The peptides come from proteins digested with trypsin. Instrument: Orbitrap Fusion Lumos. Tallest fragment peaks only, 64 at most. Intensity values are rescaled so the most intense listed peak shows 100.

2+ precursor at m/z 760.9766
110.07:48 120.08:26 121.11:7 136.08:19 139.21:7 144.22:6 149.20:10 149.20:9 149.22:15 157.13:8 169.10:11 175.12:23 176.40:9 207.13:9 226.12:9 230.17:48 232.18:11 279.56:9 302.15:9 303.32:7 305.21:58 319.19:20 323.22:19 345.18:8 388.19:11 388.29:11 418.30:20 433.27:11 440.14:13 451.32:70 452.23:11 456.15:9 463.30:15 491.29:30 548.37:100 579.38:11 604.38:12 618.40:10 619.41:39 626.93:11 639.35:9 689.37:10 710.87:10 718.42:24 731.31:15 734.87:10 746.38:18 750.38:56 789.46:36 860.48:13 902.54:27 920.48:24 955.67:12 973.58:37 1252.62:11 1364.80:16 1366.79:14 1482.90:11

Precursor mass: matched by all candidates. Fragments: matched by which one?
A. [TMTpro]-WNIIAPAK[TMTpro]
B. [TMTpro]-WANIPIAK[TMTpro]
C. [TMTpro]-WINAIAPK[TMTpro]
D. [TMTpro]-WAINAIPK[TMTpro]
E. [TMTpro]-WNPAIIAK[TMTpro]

C
Matching b and y ions: 5 for A, 3 for B, 9 for C, 6 for D and 2 for E.

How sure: near certain
Peak assignments: 305.21 whole tag | 451.32 y1 | 463.30 a1 | 491.29 b1 | 548.37 y2 | 604.38 b2 | 619.41 y3 | 718.42 b3 | 789.46 b4 | 902.54 b5 | 973.58 b6